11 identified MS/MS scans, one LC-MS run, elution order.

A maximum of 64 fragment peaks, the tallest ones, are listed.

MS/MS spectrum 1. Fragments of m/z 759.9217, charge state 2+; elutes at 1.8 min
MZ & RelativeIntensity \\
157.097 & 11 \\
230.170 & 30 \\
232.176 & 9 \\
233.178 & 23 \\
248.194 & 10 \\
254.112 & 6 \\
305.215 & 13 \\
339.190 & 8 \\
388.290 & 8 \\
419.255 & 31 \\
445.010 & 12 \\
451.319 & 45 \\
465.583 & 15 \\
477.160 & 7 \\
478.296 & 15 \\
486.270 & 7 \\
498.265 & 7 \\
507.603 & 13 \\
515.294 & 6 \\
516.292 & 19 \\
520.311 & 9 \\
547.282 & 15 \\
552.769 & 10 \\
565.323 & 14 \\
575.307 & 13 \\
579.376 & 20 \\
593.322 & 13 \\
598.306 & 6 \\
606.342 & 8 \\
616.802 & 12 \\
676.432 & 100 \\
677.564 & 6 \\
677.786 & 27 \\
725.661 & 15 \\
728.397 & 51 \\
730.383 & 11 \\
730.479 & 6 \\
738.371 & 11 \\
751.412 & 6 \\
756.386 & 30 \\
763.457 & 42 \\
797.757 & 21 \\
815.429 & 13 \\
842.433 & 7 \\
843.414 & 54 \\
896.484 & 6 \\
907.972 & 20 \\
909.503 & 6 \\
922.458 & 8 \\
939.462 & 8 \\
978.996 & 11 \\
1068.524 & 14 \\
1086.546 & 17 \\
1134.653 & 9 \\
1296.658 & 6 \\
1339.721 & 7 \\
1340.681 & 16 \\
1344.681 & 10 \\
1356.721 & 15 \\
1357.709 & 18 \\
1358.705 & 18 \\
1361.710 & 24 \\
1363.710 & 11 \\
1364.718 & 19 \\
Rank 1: (tmtpro)-NSSYSPQK(tmtpro)
Estimated confidence: secure, 99%
Error: -3.1 ppm
Observed mass: 1517.829 Da
Assigned peaks: 451.319 y_1, 579.376 y_2, 676.432 y_3, 763.457 y_4, 419.255 b_1, 593.322 b_3, 756.386 b_4, 843.414 b_5, 1068.524 b_7, 909.503 y_5-17, 575.307 b_3-18, 738.371 b_4-18, 922.458 b_6-18, 478.296 a_2, 565.323 a_3, 751.412 prec-17(2+), 305.215 cleaved tag

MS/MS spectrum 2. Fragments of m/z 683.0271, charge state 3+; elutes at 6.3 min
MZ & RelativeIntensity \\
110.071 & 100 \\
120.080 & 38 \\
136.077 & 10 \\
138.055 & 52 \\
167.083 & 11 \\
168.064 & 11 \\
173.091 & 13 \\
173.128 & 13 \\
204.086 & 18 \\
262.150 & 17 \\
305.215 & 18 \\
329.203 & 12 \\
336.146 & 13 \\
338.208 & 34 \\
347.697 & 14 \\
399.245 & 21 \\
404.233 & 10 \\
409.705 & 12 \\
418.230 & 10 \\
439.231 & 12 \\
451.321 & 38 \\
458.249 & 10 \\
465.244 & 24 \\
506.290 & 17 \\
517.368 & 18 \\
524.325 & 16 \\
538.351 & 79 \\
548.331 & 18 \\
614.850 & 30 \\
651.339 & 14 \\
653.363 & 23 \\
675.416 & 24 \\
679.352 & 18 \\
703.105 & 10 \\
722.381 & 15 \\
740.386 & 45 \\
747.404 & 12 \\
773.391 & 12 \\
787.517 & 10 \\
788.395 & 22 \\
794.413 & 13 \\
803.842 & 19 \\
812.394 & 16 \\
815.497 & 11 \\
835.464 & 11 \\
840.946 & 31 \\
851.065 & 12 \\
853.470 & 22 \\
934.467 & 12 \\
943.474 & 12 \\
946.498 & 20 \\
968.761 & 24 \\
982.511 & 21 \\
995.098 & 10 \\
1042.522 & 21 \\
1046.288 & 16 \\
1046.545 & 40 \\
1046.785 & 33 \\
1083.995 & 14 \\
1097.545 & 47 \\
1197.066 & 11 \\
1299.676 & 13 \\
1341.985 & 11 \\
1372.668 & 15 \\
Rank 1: (tmtpro)-SNFSLEDFQHSK(tmtpro)
Estimated confidence: secure, 99%
Error: -3.6 ppm
Observed mass: 2046.059 Da
Assigned peaks: 451.321 y_1, 538.351 y_2, 675.416 y_3, 338.208 y_3(2+), 506.290 b_2, 653.363 b_3, 740.386 b_4, 853.470 b_5, 982.511 b_6, 1097.545 b_7, 1372.668 b_9, 329.203 y_3-18(2+), 722.381 b_4-18, 835.464 b_5-18, 110.071 immonium H, 120.080 immonium F, 305.215 cleaved tag

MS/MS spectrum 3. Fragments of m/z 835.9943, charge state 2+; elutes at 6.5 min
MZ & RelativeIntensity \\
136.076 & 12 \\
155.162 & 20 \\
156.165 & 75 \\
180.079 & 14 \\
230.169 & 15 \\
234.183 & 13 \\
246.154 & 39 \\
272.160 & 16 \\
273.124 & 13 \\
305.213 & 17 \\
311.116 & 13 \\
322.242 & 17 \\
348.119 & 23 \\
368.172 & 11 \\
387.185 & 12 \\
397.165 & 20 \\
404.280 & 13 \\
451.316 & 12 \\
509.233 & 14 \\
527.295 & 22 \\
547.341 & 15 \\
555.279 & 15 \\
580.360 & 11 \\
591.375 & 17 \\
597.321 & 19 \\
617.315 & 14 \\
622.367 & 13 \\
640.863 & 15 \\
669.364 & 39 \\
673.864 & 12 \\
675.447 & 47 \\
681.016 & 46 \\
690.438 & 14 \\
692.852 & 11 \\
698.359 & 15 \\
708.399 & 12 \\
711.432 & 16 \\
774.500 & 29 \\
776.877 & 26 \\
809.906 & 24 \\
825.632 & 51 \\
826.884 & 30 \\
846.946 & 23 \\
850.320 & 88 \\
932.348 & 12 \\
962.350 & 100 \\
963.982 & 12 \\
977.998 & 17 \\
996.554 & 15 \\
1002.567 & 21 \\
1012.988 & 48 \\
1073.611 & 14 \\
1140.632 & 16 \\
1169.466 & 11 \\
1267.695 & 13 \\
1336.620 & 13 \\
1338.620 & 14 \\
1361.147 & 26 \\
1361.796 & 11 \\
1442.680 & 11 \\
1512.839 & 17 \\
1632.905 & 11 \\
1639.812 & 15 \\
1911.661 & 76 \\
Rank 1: (tmtpro)-VSLAVTDTEK(tmtpro)
Estimated confidence: probable, 90%
Error: -0.4 ppm
Observed mass: 1669.974 Da
Assigned peaks: 451.316 y_1, 580.360 y_2, 996.554 y_6, 1267.695 y_9, 404.280 b_1, 774.500 b_5, 1073.611 b_8-18, 305.213 cleaved tag

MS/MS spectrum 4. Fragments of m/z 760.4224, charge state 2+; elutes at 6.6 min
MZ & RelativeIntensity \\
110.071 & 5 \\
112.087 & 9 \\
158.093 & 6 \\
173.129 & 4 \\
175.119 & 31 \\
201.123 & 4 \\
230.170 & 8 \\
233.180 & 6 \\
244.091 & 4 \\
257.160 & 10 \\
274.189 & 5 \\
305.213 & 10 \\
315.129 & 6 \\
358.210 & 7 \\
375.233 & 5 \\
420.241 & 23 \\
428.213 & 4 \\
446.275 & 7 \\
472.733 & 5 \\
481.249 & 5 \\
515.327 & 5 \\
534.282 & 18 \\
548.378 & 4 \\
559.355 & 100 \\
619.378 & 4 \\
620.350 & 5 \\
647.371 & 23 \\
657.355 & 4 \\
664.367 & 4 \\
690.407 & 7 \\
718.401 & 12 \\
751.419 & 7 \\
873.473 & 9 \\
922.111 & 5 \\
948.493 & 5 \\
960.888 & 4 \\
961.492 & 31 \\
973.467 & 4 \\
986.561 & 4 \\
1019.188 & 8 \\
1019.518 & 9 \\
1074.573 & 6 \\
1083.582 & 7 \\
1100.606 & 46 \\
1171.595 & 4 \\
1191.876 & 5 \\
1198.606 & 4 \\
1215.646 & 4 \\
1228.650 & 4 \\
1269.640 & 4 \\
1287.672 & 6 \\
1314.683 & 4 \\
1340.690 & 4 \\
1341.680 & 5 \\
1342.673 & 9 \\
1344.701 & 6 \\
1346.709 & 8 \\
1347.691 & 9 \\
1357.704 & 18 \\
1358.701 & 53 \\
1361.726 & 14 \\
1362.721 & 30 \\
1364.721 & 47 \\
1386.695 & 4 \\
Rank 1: (tmtpro)-DNLAQDLATVR
Estimated confidence: secure, 99%
Error: -1.6 ppm
Observed mass: 1518.830 Da
Assigned peaks: 175.119 y_1, 274.189 y_2, 375.233 y_3, 446.275 y_4, 559.355 y_5, 873.473 y_8, 986.561 y_9, 1100.606 y_10, 420.241 b_1, 534.282 b_2, 647.371 b_3, 718.401 b_4, 961.492 b_6, 1074.573 b_7, 158.093 y_1-17, 257.160 y_2-17, 358.210 y_3-17, 657.355 y_6-17, 1083.582 y_10-17, 1228.650 b_9-18, 619.378 a_3, 690.407 a_4, 751.419 prec-18(2+), 173.129 int(TV-28), 201.123 int(TV), 244.091 int(QD), 315.129 int(AQD), 428.213 int(LAQD), 112.087 immonium R-17, 305.213 cleaved tag

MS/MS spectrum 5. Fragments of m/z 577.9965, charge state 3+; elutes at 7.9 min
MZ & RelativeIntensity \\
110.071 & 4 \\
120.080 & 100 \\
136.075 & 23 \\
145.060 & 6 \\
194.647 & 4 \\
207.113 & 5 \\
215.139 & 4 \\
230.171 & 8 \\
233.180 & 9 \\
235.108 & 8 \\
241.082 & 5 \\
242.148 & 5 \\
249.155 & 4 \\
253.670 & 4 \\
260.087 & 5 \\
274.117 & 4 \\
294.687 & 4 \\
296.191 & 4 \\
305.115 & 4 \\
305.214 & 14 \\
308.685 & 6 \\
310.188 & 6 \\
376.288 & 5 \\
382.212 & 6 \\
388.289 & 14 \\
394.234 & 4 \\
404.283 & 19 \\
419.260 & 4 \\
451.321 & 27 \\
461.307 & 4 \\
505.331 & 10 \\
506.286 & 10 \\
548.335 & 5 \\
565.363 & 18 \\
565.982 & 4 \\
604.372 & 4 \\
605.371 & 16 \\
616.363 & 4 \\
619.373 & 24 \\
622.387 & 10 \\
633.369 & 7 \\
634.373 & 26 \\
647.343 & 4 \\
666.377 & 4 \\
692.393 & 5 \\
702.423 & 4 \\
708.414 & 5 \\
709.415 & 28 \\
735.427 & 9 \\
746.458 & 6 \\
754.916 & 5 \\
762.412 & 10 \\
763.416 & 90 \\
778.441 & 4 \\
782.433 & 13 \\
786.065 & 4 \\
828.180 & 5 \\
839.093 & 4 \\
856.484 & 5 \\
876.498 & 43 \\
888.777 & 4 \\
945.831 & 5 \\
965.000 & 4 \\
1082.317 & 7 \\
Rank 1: (tmtpro)-VTEELFSGNK(tmtpro)
Estimated confidence: secure, 99%
Error: -1.3 ppm
Observed mass: 1730.968 Da
Assigned peaks: 451.321 y_1, 565.363 y_2, 622.387 y_3, 709.415 y_4, 856.484 y_5, 404.283 b_1, 505.331 b_2, 634.373 b_3, 763.416 b_4, 876.498 b_5, 548.335 y_2-17, 604.372 y_3-18, 692.393 y_4-17, 616.363 b_3-18, 376.288 a_1, 145.060 int(SG), 207.113 int(FS-28), 235.108 int(FS), 120.080 immonium F, 305.214 cleaved tag

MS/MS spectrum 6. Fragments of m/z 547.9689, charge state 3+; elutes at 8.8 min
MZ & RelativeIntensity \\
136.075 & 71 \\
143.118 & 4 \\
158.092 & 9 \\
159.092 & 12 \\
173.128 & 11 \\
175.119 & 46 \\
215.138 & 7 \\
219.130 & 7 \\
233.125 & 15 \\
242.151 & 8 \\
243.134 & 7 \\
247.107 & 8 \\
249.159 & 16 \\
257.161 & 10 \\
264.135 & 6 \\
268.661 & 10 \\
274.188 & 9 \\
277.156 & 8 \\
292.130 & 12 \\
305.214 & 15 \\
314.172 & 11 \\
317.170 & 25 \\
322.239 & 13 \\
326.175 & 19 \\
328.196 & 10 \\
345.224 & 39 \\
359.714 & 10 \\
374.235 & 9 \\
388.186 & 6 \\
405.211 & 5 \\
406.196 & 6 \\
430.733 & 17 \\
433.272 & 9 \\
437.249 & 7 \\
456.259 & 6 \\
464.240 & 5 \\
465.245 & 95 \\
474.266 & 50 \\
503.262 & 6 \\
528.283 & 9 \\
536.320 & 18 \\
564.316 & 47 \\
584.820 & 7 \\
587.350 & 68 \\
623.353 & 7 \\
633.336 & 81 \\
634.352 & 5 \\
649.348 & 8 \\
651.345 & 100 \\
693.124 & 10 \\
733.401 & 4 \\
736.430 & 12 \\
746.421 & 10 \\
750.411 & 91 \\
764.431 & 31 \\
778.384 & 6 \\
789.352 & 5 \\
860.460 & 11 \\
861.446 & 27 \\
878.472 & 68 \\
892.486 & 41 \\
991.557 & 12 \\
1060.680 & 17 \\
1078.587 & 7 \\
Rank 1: (tmtpro)-C(cam)VSIQYLEAVR
Estimated confidence: secure, 99%
Error: -1.9 ppm
Observed mass: 1640.885 Da
Assigned peaks: 175.119 y_1, 274.188 y_2, 345.224 y_3, 474.266 y_4, 587.350 y_5, 750.411 y_6, 878.472 y_7, 991.557 y_8, 1078.587 y_9, 465.245 b_1, 564.316 b_2, 651.345 b_3, 764.431 b_4, 892.486 b_5, 158.092 y_1-17, 257.161 y_2-17, 328.196 y_3-17, 456.259 y_4-18, 860.460 y_7-18, 861.446 y_7-17, 430.733 y_7-18(2+), 633.336 b_3-18, 746.421 b_4-18, 437.249 a_1, 536.320 a_2, 623.353 a_3, 736.430 a_4, 215.138 int(LE-28), 242.151 int(IQ), 243.134 int(LE), 249.159 int(YL-28), 264.135 int(QY-28), 277.156 int(YL), 292.130 int(QY), 314.172 int(LEA), 388.186 int(YLE-18), 405.211 int(IQY), 406.196 int(YLE), 136.075 immonium Y, 305.214 cleaved tag

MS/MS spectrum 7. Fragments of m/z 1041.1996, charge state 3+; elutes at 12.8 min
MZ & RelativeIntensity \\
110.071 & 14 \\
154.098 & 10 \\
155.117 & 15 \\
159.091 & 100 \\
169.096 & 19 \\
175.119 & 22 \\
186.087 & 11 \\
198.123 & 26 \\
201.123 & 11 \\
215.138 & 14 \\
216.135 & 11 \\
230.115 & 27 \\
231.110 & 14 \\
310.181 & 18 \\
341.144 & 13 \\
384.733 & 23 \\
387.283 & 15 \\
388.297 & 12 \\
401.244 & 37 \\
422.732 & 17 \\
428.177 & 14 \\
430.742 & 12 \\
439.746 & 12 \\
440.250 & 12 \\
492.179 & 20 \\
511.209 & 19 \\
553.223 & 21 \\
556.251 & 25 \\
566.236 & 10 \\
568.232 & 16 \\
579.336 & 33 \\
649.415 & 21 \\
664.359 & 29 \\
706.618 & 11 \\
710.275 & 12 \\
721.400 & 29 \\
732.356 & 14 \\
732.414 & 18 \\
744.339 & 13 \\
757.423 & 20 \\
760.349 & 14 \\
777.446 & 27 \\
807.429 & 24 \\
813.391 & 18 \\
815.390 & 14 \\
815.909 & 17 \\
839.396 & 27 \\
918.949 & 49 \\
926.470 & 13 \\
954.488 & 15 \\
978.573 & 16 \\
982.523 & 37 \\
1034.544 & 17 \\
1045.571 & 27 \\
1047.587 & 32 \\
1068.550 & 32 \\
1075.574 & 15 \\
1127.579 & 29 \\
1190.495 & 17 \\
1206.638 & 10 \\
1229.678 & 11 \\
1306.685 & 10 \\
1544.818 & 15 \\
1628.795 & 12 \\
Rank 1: (tmtpro)-ASNSITVSWPQPDQTNGNILDYQLR
Estimated confidence: probable, 90%
Error: -1.0 ppm
Observed mass: 3120.577 Da
Assigned peaks: 175.119 y_1, 579.336 y_4, 807.429 y_6, 1034.544 y_8, 1306.685 y_11, 664.359 b_4, 777.446 b_5, 1628.795 y_14-18, 815.390 y_14-17(2+), 341.144 int(QPD), 159.091 immonium W

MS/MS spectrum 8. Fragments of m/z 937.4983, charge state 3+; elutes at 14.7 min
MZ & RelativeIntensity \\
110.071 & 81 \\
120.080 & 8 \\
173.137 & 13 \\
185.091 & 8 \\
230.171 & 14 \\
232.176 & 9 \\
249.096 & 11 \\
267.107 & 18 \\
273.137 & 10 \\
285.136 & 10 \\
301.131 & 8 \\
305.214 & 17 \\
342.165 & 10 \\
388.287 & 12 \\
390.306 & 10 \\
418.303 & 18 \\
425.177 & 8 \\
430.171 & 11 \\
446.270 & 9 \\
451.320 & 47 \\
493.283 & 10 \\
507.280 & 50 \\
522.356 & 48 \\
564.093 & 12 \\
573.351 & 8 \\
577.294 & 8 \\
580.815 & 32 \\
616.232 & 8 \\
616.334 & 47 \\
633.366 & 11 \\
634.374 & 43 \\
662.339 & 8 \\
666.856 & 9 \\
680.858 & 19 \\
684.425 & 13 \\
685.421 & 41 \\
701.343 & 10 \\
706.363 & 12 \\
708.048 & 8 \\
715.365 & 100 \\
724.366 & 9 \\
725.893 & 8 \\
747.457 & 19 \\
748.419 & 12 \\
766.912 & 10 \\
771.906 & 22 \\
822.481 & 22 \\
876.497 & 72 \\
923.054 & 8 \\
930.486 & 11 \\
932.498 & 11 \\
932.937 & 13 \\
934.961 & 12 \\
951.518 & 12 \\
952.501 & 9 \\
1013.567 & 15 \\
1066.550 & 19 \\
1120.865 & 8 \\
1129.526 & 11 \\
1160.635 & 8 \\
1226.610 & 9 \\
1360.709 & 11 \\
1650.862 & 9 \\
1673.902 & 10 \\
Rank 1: (tmtpro)-ITDLEHFAESLIADEHYAK(tmtpro)
Estimated confidence: secure, 99%
Error: -1.9 ppm
Observed mass: 2809.473 Da
Assigned peaks: 451.320 y_1, 522.356 y_2, 685.421 y_3, 822.481 y_4, 951.518 y_5, 1066.550 y_6, 725.893 y_10(2+), 1650.862 y_12, 418.303 b_1, 634.374 b_3, 747.457 b_4, 876.497 b_5, 1013.567 b_6, 507.280 b_6(2+), 1160.635 b_7, 580.815 b_7(2+), 616.334 b_8(2+), 1360.709 b_9, 680.858 b_9(2+), 724.366 b_10(2+), 1673.902 b_12, 930.486 b_14(2+), 715.365 b_10-18(2+), 771.906 b_11-18(2+), 390.306 a_1, 249.096 int(EH-18), 267.107 int(EH), 273.137 int(HY-28), 285.136 int(HF), 301.131 int(HY), 430.171 int(EHY), 110.071 immonium H, 120.080 immonium F, 305.214 cleaved tag

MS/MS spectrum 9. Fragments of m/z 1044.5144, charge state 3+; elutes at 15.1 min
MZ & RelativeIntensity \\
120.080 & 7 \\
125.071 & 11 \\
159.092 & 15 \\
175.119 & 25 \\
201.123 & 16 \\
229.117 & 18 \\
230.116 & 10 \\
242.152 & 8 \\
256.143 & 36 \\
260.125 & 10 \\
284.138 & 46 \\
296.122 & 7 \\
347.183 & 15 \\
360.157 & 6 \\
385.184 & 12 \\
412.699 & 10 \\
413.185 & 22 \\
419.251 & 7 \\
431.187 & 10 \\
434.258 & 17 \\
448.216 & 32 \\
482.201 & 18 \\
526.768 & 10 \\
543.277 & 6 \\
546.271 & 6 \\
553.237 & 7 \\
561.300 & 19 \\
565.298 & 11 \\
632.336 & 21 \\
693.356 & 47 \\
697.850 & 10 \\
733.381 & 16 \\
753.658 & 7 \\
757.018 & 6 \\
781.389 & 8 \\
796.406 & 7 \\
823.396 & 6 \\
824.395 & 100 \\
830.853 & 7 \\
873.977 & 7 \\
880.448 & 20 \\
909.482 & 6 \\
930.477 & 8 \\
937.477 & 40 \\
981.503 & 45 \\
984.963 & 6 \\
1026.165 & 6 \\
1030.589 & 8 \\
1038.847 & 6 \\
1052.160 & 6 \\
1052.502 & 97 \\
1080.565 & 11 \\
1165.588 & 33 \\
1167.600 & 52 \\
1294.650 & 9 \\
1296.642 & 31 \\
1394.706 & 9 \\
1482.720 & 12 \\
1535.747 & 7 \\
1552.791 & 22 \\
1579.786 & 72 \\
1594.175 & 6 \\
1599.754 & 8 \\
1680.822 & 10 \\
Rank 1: (tmtpro)-EMQMIDLQTGTPWESVTFTALGTDR
Estimated confidence: secure, 99%
Error: -2.0 ppm
Observed mass: 3130.521 Da
Assigned peaks: 175.119 y_1, 448.216 y_4, 561.300 y_5, 632.336 y_6, 733.381 y_7, 880.448 y_8, 981.503 y_9, 1080.565 y_10, 1167.600 y_11, 1296.642 y_12, 1482.720 y_13, 1579.786 y_14, 1680.822 y_15, 434.258 b_1, 565.298 b_2, 693.356 b_3, 824.395 b_4, 937.477 b_5, 1052.502 b_6, 1165.588 b_7, 1394.706 b_9, 1552.791 b_11, 431.187 y_4-17, 781.389 y_14-18(2+), 1535.747 b_11-17, 796.406 a_4, 909.482 a_5, 1038.847 prec-17(3+), 201.123 int(VT), 229.117 int(ID), 230.116 int(QT), 242.152 int(LQ), 256.143 int(PW-28), 260.125 int(TGT), 284.138 int(PW), 360.157 int(MID), 385.184 int(TPW), 413.185 int(PWE), 120.080 immonium F, 159.092 immonium W

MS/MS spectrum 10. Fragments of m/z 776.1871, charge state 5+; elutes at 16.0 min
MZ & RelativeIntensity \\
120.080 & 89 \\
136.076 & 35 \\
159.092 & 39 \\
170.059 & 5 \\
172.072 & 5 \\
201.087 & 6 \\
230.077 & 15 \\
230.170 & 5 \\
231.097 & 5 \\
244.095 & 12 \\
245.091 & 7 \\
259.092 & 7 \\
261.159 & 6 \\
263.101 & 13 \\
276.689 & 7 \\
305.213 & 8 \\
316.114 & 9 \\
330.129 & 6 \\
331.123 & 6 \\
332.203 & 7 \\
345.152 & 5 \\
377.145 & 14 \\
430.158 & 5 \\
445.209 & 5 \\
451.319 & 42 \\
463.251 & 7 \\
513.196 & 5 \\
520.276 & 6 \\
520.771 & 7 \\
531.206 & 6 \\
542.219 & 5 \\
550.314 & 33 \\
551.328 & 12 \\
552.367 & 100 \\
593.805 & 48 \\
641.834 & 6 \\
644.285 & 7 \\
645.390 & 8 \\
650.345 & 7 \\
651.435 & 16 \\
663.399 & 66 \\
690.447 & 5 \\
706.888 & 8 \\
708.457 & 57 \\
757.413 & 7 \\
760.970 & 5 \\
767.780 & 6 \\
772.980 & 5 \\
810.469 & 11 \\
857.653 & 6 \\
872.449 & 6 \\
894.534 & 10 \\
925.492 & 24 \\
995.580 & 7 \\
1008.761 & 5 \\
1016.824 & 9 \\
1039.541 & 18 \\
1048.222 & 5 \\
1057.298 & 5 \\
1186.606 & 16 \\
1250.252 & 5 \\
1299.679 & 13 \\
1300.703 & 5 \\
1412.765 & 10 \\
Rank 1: (tmtpro)-SGTIFDNFLITNDEAYAEEFGNETWGVTK(tmtpro)
Estimated confidence: secure, 99%
Error: -0.9 ppm
Observed mass: 3875.899 Da
Assigned peaks: 451.319 y_1, 552.367 y_2, 276.689 y_2(2+), 651.435 y_3, 708.457 y_4, 894.534 y_5, 995.580 y_6, 550.314 b_3, 663.399 b_4, 810.469 b_5, 925.492 b_6, 1039.541 b_7, 1186.606 b_8, 1299.679 b_9, 1412.765 b_10, 690.447 y_4-18, 645.390 b_4-18, 172.072 int(GN), 201.087 int(EA), 230.077 int(DN), 231.097 int(ET), 259.092 int(EE), 261.159 int(IF), 263.101 int(FD), 316.114 int(DEA), 330.129 int(AEE), 331.123 int(TND), 345.152 int(TWG), 377.145 int(FDN), 430.158 int(NDEA), 120.080 immonium F, 136.076 immonium Y, 159.092 immonium W, 305.213 cleaved tag

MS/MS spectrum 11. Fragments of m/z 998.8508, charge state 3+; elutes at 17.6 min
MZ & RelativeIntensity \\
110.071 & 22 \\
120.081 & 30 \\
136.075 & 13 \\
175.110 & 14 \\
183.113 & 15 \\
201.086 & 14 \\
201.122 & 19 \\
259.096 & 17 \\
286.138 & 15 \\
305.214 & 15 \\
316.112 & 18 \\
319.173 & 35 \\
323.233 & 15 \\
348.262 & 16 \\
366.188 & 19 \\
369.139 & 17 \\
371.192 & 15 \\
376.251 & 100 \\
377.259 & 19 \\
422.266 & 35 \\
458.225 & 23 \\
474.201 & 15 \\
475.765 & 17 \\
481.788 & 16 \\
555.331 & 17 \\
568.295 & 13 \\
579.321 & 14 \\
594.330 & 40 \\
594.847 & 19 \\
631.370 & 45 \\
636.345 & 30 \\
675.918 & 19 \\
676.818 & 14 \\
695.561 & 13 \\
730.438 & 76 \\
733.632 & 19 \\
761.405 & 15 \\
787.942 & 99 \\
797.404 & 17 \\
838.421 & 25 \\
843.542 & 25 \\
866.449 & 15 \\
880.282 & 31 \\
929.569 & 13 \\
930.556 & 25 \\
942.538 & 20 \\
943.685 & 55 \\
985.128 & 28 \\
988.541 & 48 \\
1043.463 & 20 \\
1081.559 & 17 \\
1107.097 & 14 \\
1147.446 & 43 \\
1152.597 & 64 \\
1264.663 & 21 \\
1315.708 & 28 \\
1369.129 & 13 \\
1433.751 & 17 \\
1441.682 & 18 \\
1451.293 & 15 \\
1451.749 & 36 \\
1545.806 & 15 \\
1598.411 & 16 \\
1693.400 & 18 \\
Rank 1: (tmtpro)-APGTVLSQEEVEGELAELAMGFLGSR
Estimated confidence: probable, 90%
Error: -1.2 ppm
Observed mass: 2993.531 Da
Assigned peaks: 319.173 y_3, 579.321 y_5, 636.345 y_6, 838.421 y_8, 1264.663 y_12, 376.251 b_1, 631.370 b_4, 730.438 b_5, 930.556 b_7, 348.262 a_1, 286.138 int(VEG), 316.112 int(EGE), 371.192 int(GELA), 458.225 int(LSQE), 120.081 immonium F, 305.214 cleaved tag

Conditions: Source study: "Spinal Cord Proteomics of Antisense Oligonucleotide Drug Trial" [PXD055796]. Origin (species): Homo sapiens. Experimental condition: run type: fraction series; material: spinal cord tissue; extract: high-pH reversed-phase peptide fraction; fraction: 87. Digestion protease: trypsin. Mass spectrometer Orbitrap Astral, fragmentation HCD.